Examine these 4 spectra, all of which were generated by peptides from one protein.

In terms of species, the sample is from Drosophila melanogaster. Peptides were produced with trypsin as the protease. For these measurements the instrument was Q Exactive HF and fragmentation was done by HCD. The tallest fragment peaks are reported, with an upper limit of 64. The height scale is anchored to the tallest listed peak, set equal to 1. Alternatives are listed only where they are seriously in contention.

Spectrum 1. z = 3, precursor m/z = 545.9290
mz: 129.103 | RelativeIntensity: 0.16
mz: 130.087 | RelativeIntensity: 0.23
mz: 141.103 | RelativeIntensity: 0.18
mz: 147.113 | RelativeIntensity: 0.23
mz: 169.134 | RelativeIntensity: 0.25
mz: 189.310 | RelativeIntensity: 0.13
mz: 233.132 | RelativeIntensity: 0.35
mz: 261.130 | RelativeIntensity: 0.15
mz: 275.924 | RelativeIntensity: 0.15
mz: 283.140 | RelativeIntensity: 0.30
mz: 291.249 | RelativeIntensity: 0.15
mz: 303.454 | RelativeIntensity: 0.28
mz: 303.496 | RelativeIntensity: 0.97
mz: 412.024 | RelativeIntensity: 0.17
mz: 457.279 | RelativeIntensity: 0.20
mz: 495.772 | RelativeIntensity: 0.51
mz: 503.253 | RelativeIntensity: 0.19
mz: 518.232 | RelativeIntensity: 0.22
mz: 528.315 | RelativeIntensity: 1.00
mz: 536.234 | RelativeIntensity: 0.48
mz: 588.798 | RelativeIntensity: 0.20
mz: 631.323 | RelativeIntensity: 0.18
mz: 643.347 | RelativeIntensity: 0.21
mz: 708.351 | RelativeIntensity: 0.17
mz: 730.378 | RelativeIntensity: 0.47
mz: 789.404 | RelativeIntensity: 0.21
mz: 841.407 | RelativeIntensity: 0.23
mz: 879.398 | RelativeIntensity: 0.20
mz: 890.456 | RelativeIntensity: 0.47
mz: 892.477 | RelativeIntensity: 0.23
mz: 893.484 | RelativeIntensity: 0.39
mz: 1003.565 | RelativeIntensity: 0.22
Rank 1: M(+15.99)ILEQM(+15.99)QSDPNAVK
Conf.: near certain
Assignments: 129.103 y1-H2O; 130.087 y1-NH3; 147.113 y1; 233.132 a2; 261.130 b2; 283.140 internal-PNA; 503.253 b4; 518.232 internal-LEQM(+15.99); 528.315 y5; 631.323 b5; 643.347 y6; 730.378 y7; 841.407 y8-NH3

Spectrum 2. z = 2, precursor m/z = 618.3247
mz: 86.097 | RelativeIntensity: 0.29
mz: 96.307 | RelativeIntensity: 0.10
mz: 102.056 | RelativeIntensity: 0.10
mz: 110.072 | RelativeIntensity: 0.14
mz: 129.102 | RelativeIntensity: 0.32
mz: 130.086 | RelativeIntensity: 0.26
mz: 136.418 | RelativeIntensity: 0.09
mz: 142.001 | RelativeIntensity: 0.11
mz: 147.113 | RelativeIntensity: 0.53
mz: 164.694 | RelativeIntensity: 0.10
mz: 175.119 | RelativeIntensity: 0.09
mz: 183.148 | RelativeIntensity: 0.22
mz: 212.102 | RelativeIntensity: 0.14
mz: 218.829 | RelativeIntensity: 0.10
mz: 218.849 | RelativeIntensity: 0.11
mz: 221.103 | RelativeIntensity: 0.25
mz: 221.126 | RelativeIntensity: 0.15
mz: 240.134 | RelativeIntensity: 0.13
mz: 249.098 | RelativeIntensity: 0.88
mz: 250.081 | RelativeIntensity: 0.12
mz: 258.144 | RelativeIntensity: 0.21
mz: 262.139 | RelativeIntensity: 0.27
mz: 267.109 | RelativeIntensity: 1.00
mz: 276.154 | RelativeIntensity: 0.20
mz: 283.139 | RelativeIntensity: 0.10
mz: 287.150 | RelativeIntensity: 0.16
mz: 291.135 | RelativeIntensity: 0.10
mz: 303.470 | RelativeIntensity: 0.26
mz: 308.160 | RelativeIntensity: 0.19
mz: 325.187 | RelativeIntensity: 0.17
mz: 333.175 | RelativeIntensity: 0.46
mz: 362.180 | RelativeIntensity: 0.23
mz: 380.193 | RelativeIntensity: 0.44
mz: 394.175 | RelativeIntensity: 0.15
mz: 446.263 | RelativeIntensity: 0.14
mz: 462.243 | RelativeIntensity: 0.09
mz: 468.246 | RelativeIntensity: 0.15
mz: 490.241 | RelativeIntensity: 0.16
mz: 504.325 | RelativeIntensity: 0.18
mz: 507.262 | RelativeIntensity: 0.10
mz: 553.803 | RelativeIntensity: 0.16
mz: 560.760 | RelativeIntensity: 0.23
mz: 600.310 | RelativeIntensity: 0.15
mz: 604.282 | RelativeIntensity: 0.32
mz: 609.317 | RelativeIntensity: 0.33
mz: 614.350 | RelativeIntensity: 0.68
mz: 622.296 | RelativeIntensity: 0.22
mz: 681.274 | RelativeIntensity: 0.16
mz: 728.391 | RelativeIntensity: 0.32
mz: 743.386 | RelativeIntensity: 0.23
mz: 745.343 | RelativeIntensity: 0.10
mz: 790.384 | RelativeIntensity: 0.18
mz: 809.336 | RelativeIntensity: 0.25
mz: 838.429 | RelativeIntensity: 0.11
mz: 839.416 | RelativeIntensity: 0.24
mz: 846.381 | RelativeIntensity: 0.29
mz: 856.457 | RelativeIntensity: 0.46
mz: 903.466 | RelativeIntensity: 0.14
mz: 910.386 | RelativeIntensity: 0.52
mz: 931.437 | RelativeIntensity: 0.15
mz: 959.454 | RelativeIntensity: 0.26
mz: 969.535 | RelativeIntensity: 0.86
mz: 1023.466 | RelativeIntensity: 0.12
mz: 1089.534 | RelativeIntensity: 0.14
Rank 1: EHLQNPAIADK
Conf.: near certain
Assignments: 86.097 imm(L/I); 102.056 a1; 110.072 imm(H); 129.102 y1-H2O; 130.086 y1-NH3; 147.113 y1; 249.098 b2-H2O; 262.139 y2; 267.109 b2; 283.139 internal-NPA; 333.175 y3; 362.180 b3-H2O; 380.193 b3; 446.263 y4; 468.246 internal-PAIAD; 490.241 b4-H2O; 553.803 y10++; 604.282 b5-H2O; 609.317 precursor-H2O++; 614.350 y6; 622.296 b5; 728.391 y7; 790.384 b7; 838.429 y8-H2O; 839.416 y8-NH3; 856.457 y8; 903.466 b8; 969.535 y9; 1089.534 b10
Further peaks fit a co-eluting peptide: NPLTQM(+15.99)EEEK/2 at m/z 617.78, with 212.102 b2; 276.154 y2; 325.187 b3; 681.274 y5; 809.336 y6; 910.386 y7; 1023.466 y8

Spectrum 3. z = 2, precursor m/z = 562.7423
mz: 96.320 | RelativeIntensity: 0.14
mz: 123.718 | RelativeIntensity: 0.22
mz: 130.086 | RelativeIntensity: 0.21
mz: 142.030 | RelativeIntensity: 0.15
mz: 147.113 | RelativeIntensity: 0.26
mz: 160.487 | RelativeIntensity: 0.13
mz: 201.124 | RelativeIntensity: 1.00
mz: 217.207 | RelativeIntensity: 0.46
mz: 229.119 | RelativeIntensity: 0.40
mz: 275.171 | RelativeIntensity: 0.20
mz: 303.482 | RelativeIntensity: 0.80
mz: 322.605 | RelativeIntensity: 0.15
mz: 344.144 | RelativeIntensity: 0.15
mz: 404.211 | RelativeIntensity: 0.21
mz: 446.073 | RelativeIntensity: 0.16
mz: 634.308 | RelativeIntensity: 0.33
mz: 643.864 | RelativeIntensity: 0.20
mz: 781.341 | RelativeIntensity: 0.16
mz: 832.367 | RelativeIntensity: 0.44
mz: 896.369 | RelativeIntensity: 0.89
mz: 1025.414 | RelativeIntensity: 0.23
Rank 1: VEDM(+15.99)TEEQK
Conf.: near certain
Assignments: 130.086 y1-NH3; 147.113 y1; 201.124 a2; 229.119 b2; 275.171 y2; 344.144 b3; 404.211 y3; 634.308 y5; 781.341 y6; 832.367 y7-CH4SO; 896.369 y7; 1025.414 y8

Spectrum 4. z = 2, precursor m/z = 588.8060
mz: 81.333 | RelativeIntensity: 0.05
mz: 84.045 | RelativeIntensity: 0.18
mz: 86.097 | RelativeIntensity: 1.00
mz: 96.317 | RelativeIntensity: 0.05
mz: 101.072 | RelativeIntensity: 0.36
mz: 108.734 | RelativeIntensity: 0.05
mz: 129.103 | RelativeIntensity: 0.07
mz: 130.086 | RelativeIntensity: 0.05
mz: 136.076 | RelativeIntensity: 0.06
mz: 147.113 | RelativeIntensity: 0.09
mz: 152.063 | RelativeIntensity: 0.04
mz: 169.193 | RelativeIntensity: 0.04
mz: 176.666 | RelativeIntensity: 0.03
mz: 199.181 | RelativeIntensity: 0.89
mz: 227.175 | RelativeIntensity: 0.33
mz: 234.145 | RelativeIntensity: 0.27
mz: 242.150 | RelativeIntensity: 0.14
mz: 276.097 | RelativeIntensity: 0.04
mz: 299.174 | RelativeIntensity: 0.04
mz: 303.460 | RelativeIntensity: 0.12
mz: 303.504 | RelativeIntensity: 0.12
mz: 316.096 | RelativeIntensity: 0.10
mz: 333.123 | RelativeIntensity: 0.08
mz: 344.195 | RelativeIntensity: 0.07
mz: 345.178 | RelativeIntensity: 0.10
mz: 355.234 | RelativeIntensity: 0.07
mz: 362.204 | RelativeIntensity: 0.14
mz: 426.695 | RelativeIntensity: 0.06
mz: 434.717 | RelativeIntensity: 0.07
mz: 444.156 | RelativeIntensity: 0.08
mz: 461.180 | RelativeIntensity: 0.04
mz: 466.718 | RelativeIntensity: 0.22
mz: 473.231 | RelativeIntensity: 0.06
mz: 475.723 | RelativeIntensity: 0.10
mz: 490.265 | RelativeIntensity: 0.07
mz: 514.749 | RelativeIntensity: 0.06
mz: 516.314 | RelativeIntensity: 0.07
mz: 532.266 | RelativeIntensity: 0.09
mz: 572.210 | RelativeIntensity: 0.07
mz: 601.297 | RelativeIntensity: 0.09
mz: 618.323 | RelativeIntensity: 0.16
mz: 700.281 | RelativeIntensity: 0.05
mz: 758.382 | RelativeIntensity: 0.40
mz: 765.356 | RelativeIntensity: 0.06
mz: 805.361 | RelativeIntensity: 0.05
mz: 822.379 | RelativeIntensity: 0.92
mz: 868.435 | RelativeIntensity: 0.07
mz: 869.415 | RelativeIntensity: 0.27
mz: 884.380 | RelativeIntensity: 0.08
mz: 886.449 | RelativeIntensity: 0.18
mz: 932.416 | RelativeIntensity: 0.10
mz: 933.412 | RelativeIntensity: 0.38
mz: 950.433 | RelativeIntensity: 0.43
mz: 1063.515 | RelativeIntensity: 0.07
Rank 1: ILQGM(+15.99)QQQSK
Conf.: near certain
Assignments: 84.045 imm(Q-NH3); 86.097 imm(L/I); 101.072 imm(Q); 129.103 y1-H2O; 130.086 y1-NH3; 147.113 y1; 199.181 a2; 227.175 b2; 234.145 y2; 242.150 internal-LQ; 299.174 internal-LQG; 333.123 internal-QGM(+15.99); 344.195 y3-H2O; 345.178 y3-NH3; 355.234 b3; 362.204 y3; 461.180 internal-QGM(+15.99)Q; 466.718 y8-H2O++; 473.231 y4-NH3; 475.723 y8++; 490.265 y4; 532.266 y9++; 601.297 y5-NH3; 618.323 y5; 758.382 y7-CH4SO; 765.356 y6; 805.361 y7-NH3; 822.379 y7; 932.416 y8-H2O; 933.412 y8-NH3; 950.433 y8; 1063.515 y9

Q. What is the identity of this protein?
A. Stress-induced-phosphoprotein 1 (Stip1, Q9VPN5).

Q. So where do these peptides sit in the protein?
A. VEDMTEEQK (162-170), ILQGMQQQSK (387-396), MILEQMQSDPNAVK (453-466), EHLQNPAIADK (467-477).

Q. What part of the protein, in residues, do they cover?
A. The coverage comes to 44 of 490 residues, or 9%.